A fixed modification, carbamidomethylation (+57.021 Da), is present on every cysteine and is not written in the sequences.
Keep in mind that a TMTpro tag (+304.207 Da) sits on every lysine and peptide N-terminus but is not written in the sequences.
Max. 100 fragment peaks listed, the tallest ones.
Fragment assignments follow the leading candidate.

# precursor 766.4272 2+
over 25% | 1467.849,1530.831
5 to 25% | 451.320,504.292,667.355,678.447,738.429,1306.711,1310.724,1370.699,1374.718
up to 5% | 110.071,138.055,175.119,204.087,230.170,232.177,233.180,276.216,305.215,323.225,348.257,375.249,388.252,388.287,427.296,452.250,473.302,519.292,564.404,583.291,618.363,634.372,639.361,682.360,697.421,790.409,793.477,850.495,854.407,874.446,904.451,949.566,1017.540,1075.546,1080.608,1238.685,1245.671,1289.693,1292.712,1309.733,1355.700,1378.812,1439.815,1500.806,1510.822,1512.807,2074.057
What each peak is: [(305.22, "whole tag"), (451.32, "y1"), (452.25, "b1"), (519.29, "b2-64"), (564.40, "y2"), (583.29, "b2"), (618.36, "b3-64"), (678.45, "y3"), (682.36, "b3"), (790.41, "b5-64"), (793.48, "y4"), (850.50, "y5"), (854.41, "b5"), (904.45, "b6-64"), (949.57, "y6"), (1017.54, "b7-64"), (1080.61, "y7")]
Assignment: M[Oxidation]MVGN[Deamidated]NLK
Posterior probability: 90%
Mods: oxidation on M1 and deamidation on N5
Mass error: +0.2 ppm
Explained intensity: 13%
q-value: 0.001
Observed mass: 1530.840 Da
Residues whose order the peaks leave open: none

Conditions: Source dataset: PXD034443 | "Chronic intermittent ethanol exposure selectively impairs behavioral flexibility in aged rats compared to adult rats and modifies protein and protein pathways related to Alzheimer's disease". The sample under study is from Rattus norvegicus. The sample: material: hippocampus; time: aged (70 weeks old at start); tmt mix: ethanol gavage and water gavage rats; fraction: 4. The digestion used trypsin. Analysis was carried out on Q Exactive HF.